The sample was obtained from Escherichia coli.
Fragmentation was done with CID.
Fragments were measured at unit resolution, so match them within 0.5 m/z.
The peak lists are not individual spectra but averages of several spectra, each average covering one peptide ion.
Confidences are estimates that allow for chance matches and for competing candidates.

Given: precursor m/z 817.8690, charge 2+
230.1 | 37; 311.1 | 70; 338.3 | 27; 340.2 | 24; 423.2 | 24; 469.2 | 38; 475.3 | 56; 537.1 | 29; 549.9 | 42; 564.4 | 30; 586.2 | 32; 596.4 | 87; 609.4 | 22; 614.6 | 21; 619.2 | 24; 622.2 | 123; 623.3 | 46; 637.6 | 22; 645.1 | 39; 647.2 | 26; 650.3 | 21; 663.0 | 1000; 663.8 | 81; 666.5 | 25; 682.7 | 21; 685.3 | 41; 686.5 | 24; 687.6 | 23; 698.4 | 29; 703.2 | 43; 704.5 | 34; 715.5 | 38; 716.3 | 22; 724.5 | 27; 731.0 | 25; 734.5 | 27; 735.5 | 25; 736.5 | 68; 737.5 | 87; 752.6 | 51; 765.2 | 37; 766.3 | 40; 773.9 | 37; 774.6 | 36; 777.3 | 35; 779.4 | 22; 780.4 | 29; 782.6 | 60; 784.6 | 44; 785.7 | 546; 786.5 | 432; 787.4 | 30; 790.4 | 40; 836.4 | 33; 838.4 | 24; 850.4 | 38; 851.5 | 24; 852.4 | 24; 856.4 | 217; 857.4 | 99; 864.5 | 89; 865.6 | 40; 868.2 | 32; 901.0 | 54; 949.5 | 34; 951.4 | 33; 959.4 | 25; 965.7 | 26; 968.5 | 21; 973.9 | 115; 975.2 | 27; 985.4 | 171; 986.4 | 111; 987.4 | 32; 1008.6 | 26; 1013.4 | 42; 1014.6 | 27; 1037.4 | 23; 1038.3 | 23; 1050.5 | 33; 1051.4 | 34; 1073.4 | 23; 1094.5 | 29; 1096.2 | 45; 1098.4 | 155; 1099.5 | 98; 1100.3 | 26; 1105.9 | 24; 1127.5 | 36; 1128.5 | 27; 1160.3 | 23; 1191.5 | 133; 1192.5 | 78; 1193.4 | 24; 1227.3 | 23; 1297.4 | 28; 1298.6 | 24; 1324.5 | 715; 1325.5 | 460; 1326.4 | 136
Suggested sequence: YM[Oxidation]PELEAYFHYR (prob. 0.99)
Explained intensity: 55%; Backbone bonds with an ion: 8 of 11; Source protein: Oligoribonuclease (orn, P0A784); Protein positions: 119-130; Order not fixed by the main ion series: Y1-M2, P3-E4, Y11-R12
Assigned peaks: b(2) (311.1) | y(2) (338.3) | y(3) (475.3) | b(4) (537.1) | y(4) (622.2) | y(4) isotope (623.3) | b(5) (650.3) | y(10)^2+ (663.0) | b(6) (779.4) | y(5) (785.7) | b(7) (850.4) | b(7) isotope (851.5) | y(6) (856.4) | y(6) isotope (857.4) | y(7) (985.4) | y(7) isotope (986.4) | b(8) (1013.4) | b(8) isotope (1014.6) | y(8) (1098.4) | y(8) isotope (1099.5) | b(10) (1297.4) | b(10) isotope (1298.6) | y(10) (1324.5) | y(10) isotope (1325.5)